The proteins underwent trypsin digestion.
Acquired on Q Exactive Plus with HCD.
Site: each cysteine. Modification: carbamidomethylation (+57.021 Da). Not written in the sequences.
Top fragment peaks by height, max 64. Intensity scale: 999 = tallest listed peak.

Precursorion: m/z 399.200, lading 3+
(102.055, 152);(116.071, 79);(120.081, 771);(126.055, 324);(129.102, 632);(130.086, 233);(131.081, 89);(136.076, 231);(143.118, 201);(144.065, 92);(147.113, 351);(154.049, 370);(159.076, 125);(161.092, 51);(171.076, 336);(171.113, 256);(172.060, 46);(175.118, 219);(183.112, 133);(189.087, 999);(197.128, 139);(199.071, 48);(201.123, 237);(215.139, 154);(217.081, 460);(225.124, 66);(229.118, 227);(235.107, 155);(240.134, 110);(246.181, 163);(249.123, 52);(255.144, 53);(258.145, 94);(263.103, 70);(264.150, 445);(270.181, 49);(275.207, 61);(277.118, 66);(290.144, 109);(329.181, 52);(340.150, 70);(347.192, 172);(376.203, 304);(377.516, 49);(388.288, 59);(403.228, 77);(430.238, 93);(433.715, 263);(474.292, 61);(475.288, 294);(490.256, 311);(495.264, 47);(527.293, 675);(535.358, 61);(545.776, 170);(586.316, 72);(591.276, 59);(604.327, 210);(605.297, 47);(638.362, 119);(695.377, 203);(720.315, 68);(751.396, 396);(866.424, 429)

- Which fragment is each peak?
  147.113: y1 +K
347.192: y3 +AE
475.288: y4 +K
604.327: y5 +E
751.396: y6 +F
376.203: y6^2
866.424: y7 +D
433.715: y7^2
490.256: y8^2 +L
217.081: b2 +SE
129.102: y1-H2O
130.086: y1-NH3
258.145: y2-H2O
329.181: y3-H2O
586.316: y5-H2O
545.776: y9-H2O^2
199.071: b2-H2O
189.087: a2
201.123: int. LD-CO
229.118: int. LD
235.107: int. DF-CO
249.123: int. FE-CO
263.103: int. DF
277.118: int. FE
102.055: Imm-E
120.081: Imm-F

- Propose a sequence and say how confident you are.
  SELDFEKAEK [near certain, 99%]